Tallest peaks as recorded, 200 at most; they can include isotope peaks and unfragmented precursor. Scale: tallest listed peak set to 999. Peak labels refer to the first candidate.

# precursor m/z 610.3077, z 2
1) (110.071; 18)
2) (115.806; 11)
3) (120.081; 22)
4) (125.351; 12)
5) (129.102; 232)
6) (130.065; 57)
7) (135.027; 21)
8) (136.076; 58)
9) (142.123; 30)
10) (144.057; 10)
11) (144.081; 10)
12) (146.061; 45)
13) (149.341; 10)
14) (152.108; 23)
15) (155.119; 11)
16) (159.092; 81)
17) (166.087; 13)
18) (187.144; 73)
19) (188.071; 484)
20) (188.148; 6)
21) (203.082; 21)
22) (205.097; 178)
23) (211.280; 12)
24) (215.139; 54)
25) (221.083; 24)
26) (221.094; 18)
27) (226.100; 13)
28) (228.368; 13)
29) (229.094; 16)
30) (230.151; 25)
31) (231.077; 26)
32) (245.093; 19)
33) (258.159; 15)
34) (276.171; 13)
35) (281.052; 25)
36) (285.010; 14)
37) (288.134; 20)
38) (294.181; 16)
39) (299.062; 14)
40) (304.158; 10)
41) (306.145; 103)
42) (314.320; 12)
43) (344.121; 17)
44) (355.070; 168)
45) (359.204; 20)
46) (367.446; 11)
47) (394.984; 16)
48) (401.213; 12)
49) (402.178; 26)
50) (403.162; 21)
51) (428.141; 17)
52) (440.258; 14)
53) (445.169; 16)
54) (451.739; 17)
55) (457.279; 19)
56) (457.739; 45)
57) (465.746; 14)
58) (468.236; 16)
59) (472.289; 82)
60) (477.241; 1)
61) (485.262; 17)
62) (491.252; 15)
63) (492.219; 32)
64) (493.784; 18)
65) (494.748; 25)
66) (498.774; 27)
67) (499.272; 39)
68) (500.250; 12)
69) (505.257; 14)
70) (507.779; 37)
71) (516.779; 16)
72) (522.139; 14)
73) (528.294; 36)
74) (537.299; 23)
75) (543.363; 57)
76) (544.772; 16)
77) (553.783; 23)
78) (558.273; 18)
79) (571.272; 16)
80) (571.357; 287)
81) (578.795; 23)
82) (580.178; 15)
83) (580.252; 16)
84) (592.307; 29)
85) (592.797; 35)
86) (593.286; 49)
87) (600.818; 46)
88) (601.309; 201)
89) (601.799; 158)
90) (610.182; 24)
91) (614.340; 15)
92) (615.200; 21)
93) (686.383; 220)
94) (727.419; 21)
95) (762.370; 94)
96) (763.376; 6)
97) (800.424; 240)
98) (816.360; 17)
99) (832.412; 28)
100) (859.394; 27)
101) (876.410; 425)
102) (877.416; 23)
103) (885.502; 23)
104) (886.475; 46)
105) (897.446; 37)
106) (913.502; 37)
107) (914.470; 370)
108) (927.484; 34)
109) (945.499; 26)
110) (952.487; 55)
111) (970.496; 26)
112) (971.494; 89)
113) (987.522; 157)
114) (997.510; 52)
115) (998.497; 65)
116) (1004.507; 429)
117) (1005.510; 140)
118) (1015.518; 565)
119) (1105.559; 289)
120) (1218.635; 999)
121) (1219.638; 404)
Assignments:
- 159.092: W immonium
- 205.097: y1
- 258.159: b2
- 288.134: y2-H2O
- 306.145: y2
- 344.121: int DNN
- 359.204: b3
- 402.178: y3-H2O
- 403.162: y3-NH3
- 445.169: int DNNT
- 457.739: b8++
- 472.289: b4
- 543.363: a5
- 571.357: b5
- 601.799: precursor-NH3++
- 686.383: b6
- 800.424: b7
- 886.475: a8
- 897.446: b8-NH3
- 914.470: b8
- 987.522: a9
- 997.510: b9-H2O
- 998.497: b9-NH3
- 1015.518: b9
Top candidate: RTTLVDNNTW (0.99)
Formula: C52H82N16O18 | Calculated mass: 1218.5993 Da | Precursor error: +1.3 ppm | Matched intensity: 33% | Backbone bonds with an ion: 8 of 9 | Protein's organism: Homo sapiens | Precursor neutral mass: 1218.601 Da | Residues whose order the peaks leave open: R1-T2
Looks chimeric with: LTKNNRWTW [z=2] - b2 215.139, b4 457.279, b6 727.419, y5 762.370, y6 876.410, b7 913.502, y7 1004.507, y8 1105.559

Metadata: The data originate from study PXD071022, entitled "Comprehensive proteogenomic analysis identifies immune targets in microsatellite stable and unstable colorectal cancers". The sample analysed here came from Homo sapiens. No digest: the peptides were measured without adding a protease. The instrument used was Orbitrap Ascend.